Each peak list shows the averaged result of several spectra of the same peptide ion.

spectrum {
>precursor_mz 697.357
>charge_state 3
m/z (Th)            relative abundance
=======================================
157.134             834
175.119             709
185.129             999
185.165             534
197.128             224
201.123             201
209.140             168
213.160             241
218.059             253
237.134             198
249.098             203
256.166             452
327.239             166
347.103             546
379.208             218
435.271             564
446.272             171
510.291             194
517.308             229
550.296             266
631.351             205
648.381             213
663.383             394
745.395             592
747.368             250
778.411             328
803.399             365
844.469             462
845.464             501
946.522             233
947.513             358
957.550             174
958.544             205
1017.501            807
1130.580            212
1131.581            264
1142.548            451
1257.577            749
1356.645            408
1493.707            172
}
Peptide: IAAVLQ[Deamidated]HVN[Deamidated]SNYDIDLFR
Match confidence: 0.90
Share of listed intensity explained: 53% | Protein's organism: Escherichia coli | Order taken from the database: I1-A2, V4-Q6, S10-Y12, L16-F17
Identified fragments: 157.134 a2, 175.119 y1, 185.129 b2, 185.165 VL-CO internal, 209.140 HV-CO internal, 213.160 VL internal, 237.134 HV internal, 256.166 b3, 435.271 y3, 550.296 y4, 663.383 y5, 778.411 y6, 1131.581 b11-H2O, 1142.548 y9, 1257.577 y10, 1356.645 y11, 1493.707 y12

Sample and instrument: The sample was taken from Escherichia coli. These are HCD spectra.